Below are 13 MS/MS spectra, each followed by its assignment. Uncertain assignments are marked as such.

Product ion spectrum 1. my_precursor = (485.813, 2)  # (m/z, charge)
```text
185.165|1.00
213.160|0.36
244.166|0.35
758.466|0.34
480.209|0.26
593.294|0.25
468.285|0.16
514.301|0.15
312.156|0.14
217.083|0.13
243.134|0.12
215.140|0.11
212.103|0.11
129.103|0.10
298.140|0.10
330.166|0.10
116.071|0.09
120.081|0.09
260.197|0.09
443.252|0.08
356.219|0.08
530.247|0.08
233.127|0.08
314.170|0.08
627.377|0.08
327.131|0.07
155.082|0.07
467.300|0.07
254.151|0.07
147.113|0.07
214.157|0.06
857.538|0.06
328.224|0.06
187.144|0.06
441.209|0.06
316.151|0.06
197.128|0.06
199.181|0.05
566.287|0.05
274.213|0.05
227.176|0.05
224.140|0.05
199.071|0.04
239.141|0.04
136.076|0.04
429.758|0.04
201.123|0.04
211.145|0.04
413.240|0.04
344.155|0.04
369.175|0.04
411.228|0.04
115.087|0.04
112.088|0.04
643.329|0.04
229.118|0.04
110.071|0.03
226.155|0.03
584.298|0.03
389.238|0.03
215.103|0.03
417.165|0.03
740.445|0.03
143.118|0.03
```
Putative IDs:
1. LVE(+14.02)IIELK | 0.90
Matched intensity: 34%
Cleavages seen: 6 of 7
Protein's organism: Bacillus subtilis
Neutral mass: 969.611 Da
Fragment annotation:
```text
185.165|1.00 [a2]
213.160|0.36 [b2]
244.166|0.35 [?]
758.466|0.34 [y6]
480.209|0.26 [?]
593.294|0.25 [?]
468.285|0.16 [?]
514.301|0.15 [?]
312.156|0.14 [?]
217.083|0.13 [?]
243.134|0.12 [?]
215.140|0.11 [?]
212.103|0.11 [?]
129.103|0.10 [y1-H2O]
298.140|0.10 [?]
330.166|0.10 [?]
116.071|0.09 [?]
120.081|0.09 [?]
260.197|0.09 [y2]
443.252|0.08 [?]
356.219|0.08 [b3]
530.247|0.08 [?]
233.127|0.08 [?]
314.170|0.08 [?]
627.377|0.08 [?]
327.131|0.07 [?]
155.082|0.07 [?]
467.300|0.07 [?]
254.151|0.07 [?]
147.113|0.07 [y1]
214.157|0.06 [?]
857.538|0.06 [y7]
328.224|0.06 [a3]
187.144|0.06 [?]
441.209|0.06 [?]
316.151|0.06 [?]
197.128|0.06 [?]
199.181|0.05 [?]
566.287|0.05 [?]
274.213|0.05 [?]
227.176|0.05 [?]
224.140|0.05 [?]
199.071|0.04 [?]
239.141|0.04 [?]
136.076|0.04 [?]
429.758|0.04 [?]
201.123|0.04 [?]
211.145|0.04 [?]
413.240|0.04 [?]
344.155|0.04 [?]
369.175|0.04 [?]
411.228|0.04 [?]
115.087|0.04 [?]
112.088|0.04 [?]
643.329|0.04 [?]
229.118|0.04 [?]
110.071|0.03 [?]
226.155|0.03 [?]
584.298|0.03 [?]
389.238|0.03 [y3]
215.103|0.03 [?]
417.165|0.03 [?]
740.445|0.03 [?]
143.118|0.03 [?]
```

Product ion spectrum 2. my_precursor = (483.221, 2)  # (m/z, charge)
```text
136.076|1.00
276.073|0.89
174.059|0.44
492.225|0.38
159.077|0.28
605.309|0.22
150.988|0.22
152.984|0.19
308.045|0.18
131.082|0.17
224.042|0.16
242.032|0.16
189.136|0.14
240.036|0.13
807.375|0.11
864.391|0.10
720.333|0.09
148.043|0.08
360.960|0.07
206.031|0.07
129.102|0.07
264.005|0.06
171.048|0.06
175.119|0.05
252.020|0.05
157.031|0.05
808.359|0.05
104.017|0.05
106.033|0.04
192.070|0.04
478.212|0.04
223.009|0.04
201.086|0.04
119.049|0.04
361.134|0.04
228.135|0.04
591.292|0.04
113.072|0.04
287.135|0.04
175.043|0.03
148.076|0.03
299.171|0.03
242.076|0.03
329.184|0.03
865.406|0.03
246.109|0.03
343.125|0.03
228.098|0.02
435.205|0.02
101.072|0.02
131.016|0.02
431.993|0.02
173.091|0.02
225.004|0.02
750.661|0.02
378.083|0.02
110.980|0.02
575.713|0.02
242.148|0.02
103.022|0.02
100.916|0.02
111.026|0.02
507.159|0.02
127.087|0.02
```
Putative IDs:
1. TGSDLGMD(+14.02)R | 0.65
2. TGSDLGMDR(+14.02) | 0.20
Protein's organism: Bacillus subtilis
Neutral mass: 964.427 Da
Fragment annotation under the best match:
```text
136.076|1.00 [?]
276.073|0.89 [?]
174.059|0.44 [?]
492.225|0.38 [y4]
159.077|0.28 [b2]
605.309|0.22 [y5]
150.988|0.22 [?]
152.984|0.19 [?]
308.045|0.18 [?]
131.082|0.17 [a2]
224.042|0.16 [?]
242.032|0.16 [?]
189.136|0.14 [?]
240.036|0.13 [?]
807.375|0.11 [y7]
864.391|0.10 [y8]
720.333|0.09 [y6]
148.043|0.08 [?]
360.960|0.07 [?]
206.031|0.07 [?]
129.102|0.07 [?]
264.005|0.06 [?]
171.048|0.06 [?]
175.119|0.05 [y1]
252.020|0.05 [?]
157.031|0.05 [?]
808.359|0.05 [?]
104.017|0.05 [?]
106.033|0.04 [?]
192.070|0.04 [?]
478.212|0.04 [?]
223.009|0.04 [?]
201.086|0.04 [?]
119.049|0.04 [?]
361.134|0.04 [b4]
228.135|0.04 [?]
591.292|0.04 [?]
113.072|0.04 [?]
287.135|0.04 [y2-NH3]
175.043|0.03 [?]
148.076|0.03 [?]
299.171|0.03 [?]
242.076|0.03 [?]
329.184|0.03 [?]
865.406|0.03 [?]
246.109|0.03 [b3]
343.125|0.03 [b4-H2O]
228.098|0.02 [b3-H2O]
435.205|0.02 [y3]
101.072|0.02 [?]
131.016|0.02 [?]
431.993|0.02 [?]
173.091|0.02 [?]
225.004|0.02 [?]
750.661|0.02 [?]
378.083|0.02 [?]
110.980|0.02 [?]
575.713|0.02 [?]
242.148|0.02 [?]
103.022|0.02 [?]
100.916|0.02 [?]
111.026|0.02 [?]
507.159|0.02 [?]
127.087|0.02 [?]
```

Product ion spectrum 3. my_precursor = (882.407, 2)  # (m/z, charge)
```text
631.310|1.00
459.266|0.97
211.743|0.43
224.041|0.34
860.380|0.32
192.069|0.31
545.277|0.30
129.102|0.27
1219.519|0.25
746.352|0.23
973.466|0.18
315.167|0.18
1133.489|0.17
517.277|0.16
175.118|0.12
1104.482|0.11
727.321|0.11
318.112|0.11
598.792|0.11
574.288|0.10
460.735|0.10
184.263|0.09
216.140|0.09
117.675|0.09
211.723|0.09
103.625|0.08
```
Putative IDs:
1. KGEMVDMINN(+0.98)GNGEVR | 0.99
Matched intensity: 50%
Cleavages seen: 8 of 15
Protein's organism: Bacillus subtilis
Neutral mass: 1762.799 Da
Fragment annotation:
```text
631.310|1.00 [y6]
459.266|0.97 [?]
211.743|0.43 [?]
224.041|0.34 [?]
860.380|0.32 [y8]
192.069|0.31 [?]
545.277|0.30 [b5]
129.102|0.27 [?]
1219.519|0.25 [y11]
746.352|0.23 [y7]
973.466|0.18 [y9]
315.167|0.18 [b3]
1133.489|0.17 [b10]
517.277|0.16 [a5]
175.118|0.12 [y1]
1104.482|0.11 [?]
727.321|0.11 [?]
318.112|0.11 [internal GEM]
598.792|0.11 [?]
574.288|0.10 [y5]
460.735|0.10 [?]
184.263|0.09 [?]
216.140|0.09 [?]
117.675|0.09 [?]
211.723|0.09 [?]
103.625|0.08 [?]
```

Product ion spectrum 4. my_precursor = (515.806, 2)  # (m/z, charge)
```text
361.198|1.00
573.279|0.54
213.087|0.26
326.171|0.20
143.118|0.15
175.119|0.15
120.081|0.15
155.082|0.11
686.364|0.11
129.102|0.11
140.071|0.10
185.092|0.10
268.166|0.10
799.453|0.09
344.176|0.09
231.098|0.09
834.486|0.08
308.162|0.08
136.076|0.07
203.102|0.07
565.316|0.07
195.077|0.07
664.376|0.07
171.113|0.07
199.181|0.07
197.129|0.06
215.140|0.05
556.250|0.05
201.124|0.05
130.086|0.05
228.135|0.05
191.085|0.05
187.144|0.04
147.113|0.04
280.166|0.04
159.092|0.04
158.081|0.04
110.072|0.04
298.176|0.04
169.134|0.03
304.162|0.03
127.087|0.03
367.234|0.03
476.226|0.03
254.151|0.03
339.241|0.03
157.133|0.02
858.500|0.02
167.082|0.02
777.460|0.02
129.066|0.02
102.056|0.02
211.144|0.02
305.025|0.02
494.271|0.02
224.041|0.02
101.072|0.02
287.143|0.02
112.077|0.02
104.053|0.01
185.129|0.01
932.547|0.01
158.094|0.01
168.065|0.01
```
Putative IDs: no confident match
Neutral mass: 1029.597 Da

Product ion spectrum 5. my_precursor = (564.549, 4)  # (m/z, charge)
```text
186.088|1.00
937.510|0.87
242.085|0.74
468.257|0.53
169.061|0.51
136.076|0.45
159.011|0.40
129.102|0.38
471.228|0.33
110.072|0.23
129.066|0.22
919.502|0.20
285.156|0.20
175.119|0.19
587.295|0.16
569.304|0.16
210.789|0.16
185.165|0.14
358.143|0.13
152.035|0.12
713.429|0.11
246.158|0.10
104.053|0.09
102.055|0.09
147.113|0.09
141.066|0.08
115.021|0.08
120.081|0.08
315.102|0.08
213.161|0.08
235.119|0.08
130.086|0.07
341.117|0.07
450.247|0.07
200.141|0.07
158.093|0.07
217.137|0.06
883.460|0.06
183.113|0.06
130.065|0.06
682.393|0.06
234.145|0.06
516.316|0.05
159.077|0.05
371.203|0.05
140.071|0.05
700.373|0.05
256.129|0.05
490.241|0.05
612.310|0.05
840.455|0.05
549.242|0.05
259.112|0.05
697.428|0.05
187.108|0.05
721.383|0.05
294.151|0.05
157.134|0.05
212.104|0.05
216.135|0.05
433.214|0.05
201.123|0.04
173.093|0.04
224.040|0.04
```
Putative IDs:
1. IEDDIVITENGNRTITHSPK selected as M+3 | 0.55
Neutral mass: 2254.167 Da (M+3 peak)
Fragment annotation:
```text
186.088|1.00 [?]
937.510|0.87 [?]
242.085|0.74 [?]
468.257|0.53 [y4]
169.061|0.51 [?]
136.076|0.45 [?]
159.011|0.40 [?]
129.102|0.38 [y1-H2O]
471.228|0.33 [?]
110.072|0.23 [H immonium]
129.066|0.22 [?]
919.502|0.20 [?]
285.156|0.20 [y5++]
175.119|0.19 [?]
587.295|0.16 [?]
569.304|0.16 [y5]
210.789|0.16 [?]
185.165|0.14 [?]
358.143|0.13 [?]
152.035|0.12 [?]
713.429|0.11 [?]
246.158|0.10 [?]
104.053|0.09 [?]
102.055|0.09 [E immonium]
147.113|0.09 [y1]
141.066|0.08 [?]
115.021|0.08 [?]
120.081|0.08 [?]
315.102|0.08 [?]
213.161|0.08 [?]
235.119|0.08 [?]
130.086|0.07 [y1-NH3]
341.117|0.07 [?]
450.247|0.07 [y4-H2O]
200.141|0.07 [?]
158.093|0.07 [?]
217.137|0.06 [?]
883.460|0.06 [?]
183.113|0.06 [?]
130.065|0.06 [?]
682.393|0.06 [y6]
234.145|0.06 [?]
516.316|0.05 [?]
159.077|0.05 [?]
371.203|0.05 [?]
140.071|0.05 [?]
700.373|0.05 [?]
256.129|0.05 [?]
490.241|0.05 [?]
612.310|0.05 [?]
840.455|0.05 [?]
549.242|0.05 [?]
259.112|0.05 [?]
697.428|0.05 [?]
187.108|0.05 [?]
721.383|0.05 [?]
294.151|0.05 [?]
157.134|0.05 [?]
212.104|0.05 [?]
216.135|0.05 [?]
433.214|0.05 [?]
201.123|0.04 [?]
173.093|0.04 [?]
224.040|0.04 [?]
```

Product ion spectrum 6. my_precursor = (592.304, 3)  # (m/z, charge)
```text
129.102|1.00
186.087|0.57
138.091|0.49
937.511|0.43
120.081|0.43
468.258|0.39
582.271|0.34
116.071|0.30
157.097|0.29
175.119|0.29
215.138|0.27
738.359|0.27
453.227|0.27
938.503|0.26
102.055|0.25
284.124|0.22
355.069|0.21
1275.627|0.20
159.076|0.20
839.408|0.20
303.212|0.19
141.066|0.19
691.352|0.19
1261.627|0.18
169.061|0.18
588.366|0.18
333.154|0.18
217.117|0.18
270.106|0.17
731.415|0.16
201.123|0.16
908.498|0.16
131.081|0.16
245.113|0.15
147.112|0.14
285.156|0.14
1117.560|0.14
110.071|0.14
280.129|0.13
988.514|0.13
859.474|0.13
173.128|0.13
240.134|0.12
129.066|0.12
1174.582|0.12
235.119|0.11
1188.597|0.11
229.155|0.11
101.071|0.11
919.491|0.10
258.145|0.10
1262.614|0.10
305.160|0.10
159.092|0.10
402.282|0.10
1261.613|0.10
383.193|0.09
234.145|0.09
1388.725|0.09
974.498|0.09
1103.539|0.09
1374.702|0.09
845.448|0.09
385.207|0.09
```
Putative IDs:
1. VGTELSAEEQE(+14.02)WVRK | 0.80
2. VGTE(+14.02)LSAEEQEWVRK | 0.05
Protein's organism: Bacillus subtilis
Neutral mass: 1773.890 Da
Fragment annotation under the best match:
```text
129.102|1.00 [a2]
186.087|0.57 [?]
138.091|0.49 [?]
937.511|0.43 [?]
120.081|0.43 [?]
468.258|0.39 [?]
582.271|0.34 [?]
116.071|0.30 [?]
157.097|0.29 [b2]
175.119|0.29 [?]
215.138|0.27 [?]
738.359|0.27 [?]
453.227|0.27 [?]
938.503|0.26 [?]
102.055|0.25 [E immonium]
284.124|0.22 [?]
355.069|0.21 [?]
1275.627|0.20 [y10]
159.076|0.20 [?]
839.408|0.20 [?]
303.212|0.19 [y2]
141.066|0.19 [?]
691.352|0.19 [?]
1261.627|0.18 [?]
169.061|0.18 [?]
588.366|0.18 [y4]
333.154|0.18 [?]
217.117|0.18 [?]
270.106|0.17 [?]
731.415|0.16 [y5]
201.123|0.16 [?]
908.498|0.16 [?]
131.081|0.16 [?]
245.113|0.15 [?]
147.112|0.14 [y1]
285.156|0.14 [?]
1117.560|0.14 [y8]
110.071|0.14 [?]
280.129|0.13 [?]
988.514|0.13 [y7]
859.474|0.13 [y6]
173.128|0.13 [?]
240.134|0.12 [b3-H2O]
129.066|0.12 [?]
1174.582|0.12 [?]
235.119|0.11 [?]
1188.597|0.11 [y9]
229.155|0.11 [?]
101.071|0.11 [Q immonium]
919.491|0.10 [?]
258.145|0.10 [b3]
1262.614|0.10 [?]
305.160|0.10 [?]
159.092|0.10 [W immonium]
402.282|0.10 [y3]
1261.613|0.10 [?]
383.193|0.09 [?]
234.145|0.09 [?]
1388.725|0.09 [y11]
974.498|0.09 [?]
1103.539|0.09 [?]
1374.702|0.09 [?]
845.448|0.09 [?]
385.207|0.09 [?]
```

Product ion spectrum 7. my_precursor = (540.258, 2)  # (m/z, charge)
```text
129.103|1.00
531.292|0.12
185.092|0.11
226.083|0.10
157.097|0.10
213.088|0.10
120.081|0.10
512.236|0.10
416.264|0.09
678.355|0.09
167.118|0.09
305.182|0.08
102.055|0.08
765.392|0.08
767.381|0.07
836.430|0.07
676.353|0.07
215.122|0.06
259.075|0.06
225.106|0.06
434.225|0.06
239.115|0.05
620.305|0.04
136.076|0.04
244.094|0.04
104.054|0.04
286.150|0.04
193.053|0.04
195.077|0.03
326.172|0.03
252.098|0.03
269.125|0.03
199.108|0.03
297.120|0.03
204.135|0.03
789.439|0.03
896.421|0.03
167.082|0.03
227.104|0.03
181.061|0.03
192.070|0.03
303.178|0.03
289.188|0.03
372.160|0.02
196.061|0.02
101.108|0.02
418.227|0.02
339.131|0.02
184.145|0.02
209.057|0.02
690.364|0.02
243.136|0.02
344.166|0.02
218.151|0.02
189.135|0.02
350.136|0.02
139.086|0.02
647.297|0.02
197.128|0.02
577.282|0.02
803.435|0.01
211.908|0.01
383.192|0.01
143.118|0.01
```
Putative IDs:
1. ENASFDINR(+14.02) | 0.90
Matched intensity: 24%
Cleavages seen: 7 of 8
Protein's organism: Bacillus subtilis
Neutral mass: 1078.501 Da
Fragment annotation:
```text
129.103|1.00 [?]
531.292|0.12 [y4]
185.092|0.11 [?]
226.083|0.10 [b2-H2O]
157.097|0.10 [?]
213.088|0.10 [?]
120.081|0.10 [F immonium]
512.236|0.10 [?]
416.264|0.09 [y3]
678.355|0.09 [y5]
167.118|0.09 [?]
305.182|0.08 [?]
102.055|0.08 [a1]
765.392|0.08 [y6]
767.381|0.07 [?]
836.430|0.07 [y7]
676.353|0.07 [?]
215.122|0.06 [?]
259.075|0.06 [?]
225.106|0.06 [?]
434.225|0.06 [?]
239.115|0.05 [?]
620.305|0.04 [?]
136.076|0.04 [?]
244.094|0.04 [b2]
104.054|0.04 [?]
286.150|0.04 [y2-NH3]
193.053|0.04 [?]
195.077|0.03 [?]
326.172|0.03 [?]
252.098|0.03 [?]
269.125|0.03 [?]
199.108|0.03 [?]
297.120|0.03 [b3-H2O]
204.135|0.03 [?]
789.439|0.03 [?]
896.421|0.03 [?]
167.082|0.03 [?]
227.104|0.03 [?]
181.061|0.03 [?]
192.070|0.03 [?]
303.178|0.03 [y2]
289.188|0.03 [?]
372.160|0.02 [?]
196.061|0.02 [?]
101.108|0.02 [?]
418.227|0.02 [?]
339.131|0.02 [?]
184.145|0.02 [?]
209.057|0.02 [?]
690.364|0.02 [?]
243.136|0.02 [?]
344.166|0.02 [?]
218.151|0.02 [?]
189.135|0.02 [y1]
350.136|0.02 [internal SFD]
139.086|0.02 [?]
647.297|0.02 [?]
197.128|0.02 [?]
577.282|0.02 [?]
803.435|0.01 [?]
211.908|0.01 [?]
383.192|0.01 [?]
143.118|0.01 [?]
```

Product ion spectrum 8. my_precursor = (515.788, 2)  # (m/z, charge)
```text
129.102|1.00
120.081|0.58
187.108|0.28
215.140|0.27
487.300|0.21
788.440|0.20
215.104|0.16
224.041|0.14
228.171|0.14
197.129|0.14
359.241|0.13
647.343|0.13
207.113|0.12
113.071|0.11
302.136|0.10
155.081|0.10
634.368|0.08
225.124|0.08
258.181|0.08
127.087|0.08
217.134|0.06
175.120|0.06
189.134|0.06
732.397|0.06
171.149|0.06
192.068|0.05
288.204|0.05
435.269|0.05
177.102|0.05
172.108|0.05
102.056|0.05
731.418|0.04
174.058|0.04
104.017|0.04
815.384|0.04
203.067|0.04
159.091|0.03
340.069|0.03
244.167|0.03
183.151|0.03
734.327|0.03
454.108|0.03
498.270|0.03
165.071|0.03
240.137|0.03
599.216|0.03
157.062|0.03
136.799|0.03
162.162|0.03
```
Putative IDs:
1. ELGPFQAVR(+14.02) | 0.90
Matched intensity: 34%
Cleavages seen: 7 of 8
Protein's organism: Bacillus subtilis
Neutral mass: 1029.561 Da
Fragment annotation:
```text
129.102|1.00 [?]
120.081|0.58 [F immonium]
187.108|0.28 [?]
215.140|0.27 [a2]
487.300|0.21 [y4]
788.440|0.20 [y7]
215.104|0.16 [?]
224.041|0.14 [?]
228.171|0.14 [?]
197.129|0.14 [?]
359.241|0.13 [y3]
647.343|0.13 [?]
207.113|0.12 [?]
113.071|0.11 [?]
302.136|0.10 [?]
155.081|0.10 [?]
634.368|0.08 [y5]
225.124|0.08 [b2-H2O]
258.181|0.08 [?]
127.087|0.08 [?]
217.134|0.06 [?]
175.120|0.06 [?]
189.134|0.06 [y1]
732.397|0.06 [?]
171.149|0.06 [?]
192.068|0.05 [?]
288.204|0.05 [y2]
435.269|0.05 [?]
177.102|0.05 [?]
172.108|0.05 [y1-NH3]
102.056|0.05 [a1]
731.418|0.04 [y6]
174.058|0.04 [?]
104.017|0.04 [?]
815.384|0.04 [?]
203.067|0.04 [?]
159.091|0.03 [?]
340.069|0.03 [?]
244.167|0.03 [?]
183.151|0.03 [?]
734.327|0.03 [?]
454.108|0.03 [?]
498.270|0.03 [?]
165.071|0.03 [?]
240.137|0.03 [?]
599.216|0.03 [?]
157.062|0.03 [?]
136.799|0.03 [?]
162.162|0.03 [?]
```

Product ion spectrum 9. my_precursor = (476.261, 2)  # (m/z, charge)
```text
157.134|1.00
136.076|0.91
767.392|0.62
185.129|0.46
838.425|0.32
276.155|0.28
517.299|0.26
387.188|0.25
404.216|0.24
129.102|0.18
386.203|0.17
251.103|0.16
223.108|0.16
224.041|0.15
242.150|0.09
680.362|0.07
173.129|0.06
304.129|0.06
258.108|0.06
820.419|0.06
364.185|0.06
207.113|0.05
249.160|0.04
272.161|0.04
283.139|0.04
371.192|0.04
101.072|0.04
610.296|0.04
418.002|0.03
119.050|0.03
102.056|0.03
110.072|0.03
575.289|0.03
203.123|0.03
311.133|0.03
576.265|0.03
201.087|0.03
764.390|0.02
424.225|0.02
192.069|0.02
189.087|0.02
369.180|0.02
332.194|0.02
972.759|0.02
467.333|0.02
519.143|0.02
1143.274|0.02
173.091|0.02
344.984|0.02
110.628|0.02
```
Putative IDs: unidentified
Neutral mass: 950.507 Da

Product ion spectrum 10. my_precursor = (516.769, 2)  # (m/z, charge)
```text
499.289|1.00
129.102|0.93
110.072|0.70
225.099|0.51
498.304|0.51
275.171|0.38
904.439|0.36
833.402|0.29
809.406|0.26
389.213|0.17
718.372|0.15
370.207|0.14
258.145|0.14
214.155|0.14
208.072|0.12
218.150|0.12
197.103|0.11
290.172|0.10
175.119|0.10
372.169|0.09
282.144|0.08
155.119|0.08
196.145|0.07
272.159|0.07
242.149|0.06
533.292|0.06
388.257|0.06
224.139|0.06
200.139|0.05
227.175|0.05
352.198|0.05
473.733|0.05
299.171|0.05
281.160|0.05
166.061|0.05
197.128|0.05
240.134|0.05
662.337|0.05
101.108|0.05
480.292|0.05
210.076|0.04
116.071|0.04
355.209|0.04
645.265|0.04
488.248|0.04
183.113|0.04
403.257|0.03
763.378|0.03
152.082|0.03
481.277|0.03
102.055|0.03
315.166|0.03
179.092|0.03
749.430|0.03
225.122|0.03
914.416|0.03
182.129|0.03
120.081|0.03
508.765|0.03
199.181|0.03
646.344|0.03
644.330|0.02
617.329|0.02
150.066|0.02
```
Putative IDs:
1. KADTLDE(+14.02)AR | 0.85
Matched intensity: 16%
Cleavages seen: 6 of 8
Protein's organism: Bacillus subtilis
Neutral mass: 1031.523 Da
Fragment annotation:
```text
499.289|1.00 [?]
129.102|0.93 [?]
110.072|0.70 [?]
225.099|0.51 [?]
498.304|0.51 [?]
275.171|0.38 [?]
904.439|0.36 [y8]
833.402|0.29 [y7]
809.406|0.26 [?]
389.213|0.17 [y3]
718.372|0.15 [y6]
370.207|0.14 [?]
258.145|0.14 [?]
214.155|0.14 [?]
208.072|0.12 [?]
218.150|0.12 [?]
197.103|0.11 [?]
290.172|0.10 [?]
175.119|0.10 [y1]
372.169|0.09 [?]
282.144|0.08 [?]
155.119|0.08 [?]
196.145|0.07 [?]
272.159|0.07 [?]
242.149|0.06 [?]
533.292|0.06 [?]
388.257|0.06 [?]
224.139|0.06 [?]
200.139|0.05 [b2]
227.175|0.05 [?]
352.198|0.05 [?]
473.733|0.05 [?]
299.171|0.05 [?]
281.160|0.05 [?]
166.061|0.05 [?]
197.128|0.05 [?]
240.134|0.05 [?]
662.337|0.05 [?]
101.108|0.05 [a1]
480.292|0.05 [?]
210.076|0.04 [?]
116.071|0.04 [?]
355.209|0.04 [?]
645.265|0.04 [?]
488.248|0.04 [?]
183.113|0.04 [b2-NH3]
403.257|0.03 [?]
763.378|0.03 [?]
152.082|0.03 [?]
481.277|0.03 [?]
102.055|0.03 [?]
315.166|0.03 [b3]
179.092|0.03 [?]
749.430|0.03 [?]
225.122|0.03 [?]
914.416|0.03 [?]
182.129|0.03 [b2-H2O]
120.081|0.03 [?]
508.765|0.03 [?]
199.181|0.03 [?]
646.344|0.03 [?]
644.330|0.02 [b6]
617.329|0.02 [y5]
150.066|0.02 [?]
```

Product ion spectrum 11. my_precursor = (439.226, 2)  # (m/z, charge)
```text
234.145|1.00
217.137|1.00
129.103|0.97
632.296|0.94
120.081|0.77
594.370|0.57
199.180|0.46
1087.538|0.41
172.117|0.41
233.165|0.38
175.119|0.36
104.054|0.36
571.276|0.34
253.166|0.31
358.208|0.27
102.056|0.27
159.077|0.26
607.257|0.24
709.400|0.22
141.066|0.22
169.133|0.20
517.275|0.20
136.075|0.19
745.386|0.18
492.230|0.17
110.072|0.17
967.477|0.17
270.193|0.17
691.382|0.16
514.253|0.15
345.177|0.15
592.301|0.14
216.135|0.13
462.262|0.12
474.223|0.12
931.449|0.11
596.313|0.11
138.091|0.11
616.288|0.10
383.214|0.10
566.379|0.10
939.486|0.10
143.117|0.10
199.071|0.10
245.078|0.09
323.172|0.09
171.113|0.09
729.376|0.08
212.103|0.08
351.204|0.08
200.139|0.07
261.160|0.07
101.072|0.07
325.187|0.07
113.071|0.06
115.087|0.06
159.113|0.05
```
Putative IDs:
1. FLEEPNK selected as M+1 | 0.40
Neutral mass: 876.437 Da (M+1 peak)
Fragment annotation:
```text
234.145|1.00 [?]
217.137|1.00 [?]
129.103|0.97 [y1-H2O]
632.296|0.94 [?]
120.081|0.77 [F immonium]
594.370|0.57 [?]
199.180|0.46 [?]
1087.538|0.41 [?]
172.117|0.41 [?]
233.165|0.38 [a2]
175.119|0.36 [?]
104.054|0.36 [?]
571.276|0.34 [?]
253.166|0.31 [?]
358.208|0.27 [y3]
102.056|0.27 [E immonium]
159.077|0.26 [?]
607.257|0.24 [?]
709.400|0.22 [?]
141.066|0.22 [?]
169.133|0.20 [?]
517.275|0.20 [?]
136.075|0.19 [?]
745.386|0.18 [?]
492.230|0.17 [?]
110.072|0.17 [?]
967.477|0.17 [?]
270.193|0.17 [?]
691.382|0.16 [?]
514.253|0.15 [?]
345.177|0.15 [?]
592.301|0.14 [?]
216.135|0.13 [?]
462.262|0.12 [?]
474.223|0.12 [?]
931.449|0.11 [?]
596.313|0.11 [?]
138.091|0.11 [?]
616.288|0.10 [b5]
383.214|0.10 [?]
566.379|0.10 [?]
939.486|0.10 [?]
143.117|0.10 [?]
199.071|0.10 [?]
245.078|0.09 [?]
323.172|0.09 [?]
171.113|0.09 [?]
729.376|0.08 [y6]
212.103|0.08 [?]
351.204|0.08 [?]
200.139|0.07 [?]
261.160|0.07 [b2]
101.072|0.07 [?]
325.187|0.07 [?]
113.071|0.06 [?]
115.087|0.06 [?]
159.113|0.05 [?]
```

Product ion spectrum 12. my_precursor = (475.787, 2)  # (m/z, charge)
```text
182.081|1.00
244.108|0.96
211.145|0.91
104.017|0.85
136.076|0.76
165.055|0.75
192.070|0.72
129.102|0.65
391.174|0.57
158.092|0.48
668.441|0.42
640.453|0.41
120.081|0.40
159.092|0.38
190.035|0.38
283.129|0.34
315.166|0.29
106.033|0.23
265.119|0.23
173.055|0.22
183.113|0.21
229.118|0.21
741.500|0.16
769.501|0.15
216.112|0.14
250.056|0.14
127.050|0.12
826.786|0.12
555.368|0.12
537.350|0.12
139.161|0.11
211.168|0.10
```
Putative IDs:
1. RVVISLTY | 0.60
Neutral mass: 949.559 Da
Fragment annotation:
```text
182.081|1.00 [y1]
244.108|0.96 [?]
211.145|0.91 [?]
104.017|0.85 [?]
136.076|0.76 [Y immonium]
165.055|0.75 [?]
192.070|0.72 [?]
129.102|0.65 [?]
391.174|0.57 [?]
158.092|0.48 [?]
668.441|0.42 [b6]
640.453|0.41 [a6]
120.081|0.40 [?]
159.092|0.38 [?]
190.035|0.38 [?]
283.129|0.34 [y2]
315.166|0.29 [?]
106.033|0.23 [?]
265.119|0.23 [y2-H2O]
173.055|0.22 [?]
183.113|0.21 [?]
229.118|0.21 [?]
741.500|0.16 [a7]
769.501|0.15 [b7]
216.112|0.14 [?]
250.056|0.14 [?]
127.050|0.12 [?]
826.786|0.12 [?]
555.368|0.12 [b5]
537.350|0.12 [b5-H2O]
139.161|0.11 [?]
211.168|0.10 [?]
```

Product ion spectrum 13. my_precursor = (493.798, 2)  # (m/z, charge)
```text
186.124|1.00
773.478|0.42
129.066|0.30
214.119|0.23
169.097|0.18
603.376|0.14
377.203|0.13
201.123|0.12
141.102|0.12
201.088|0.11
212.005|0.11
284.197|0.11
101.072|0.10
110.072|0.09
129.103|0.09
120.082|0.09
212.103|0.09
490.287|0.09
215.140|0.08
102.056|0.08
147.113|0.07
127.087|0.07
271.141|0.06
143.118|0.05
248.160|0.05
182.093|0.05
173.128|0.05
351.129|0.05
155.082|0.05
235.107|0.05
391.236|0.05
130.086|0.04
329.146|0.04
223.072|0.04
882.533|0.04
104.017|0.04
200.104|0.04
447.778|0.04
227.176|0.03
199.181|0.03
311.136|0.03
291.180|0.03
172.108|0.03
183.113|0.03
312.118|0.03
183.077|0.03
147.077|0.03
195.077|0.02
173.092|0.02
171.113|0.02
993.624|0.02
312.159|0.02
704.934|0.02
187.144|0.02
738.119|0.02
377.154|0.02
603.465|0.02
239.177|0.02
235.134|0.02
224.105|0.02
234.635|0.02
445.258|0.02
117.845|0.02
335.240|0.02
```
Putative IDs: unassigned
Neutral mass: 985.581 Da

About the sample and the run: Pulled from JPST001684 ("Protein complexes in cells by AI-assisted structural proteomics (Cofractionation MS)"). The specimen is from Bacillus subtilis subsp. subtilis str. 168. The protease here was trypsin. MS used: Q Exactive.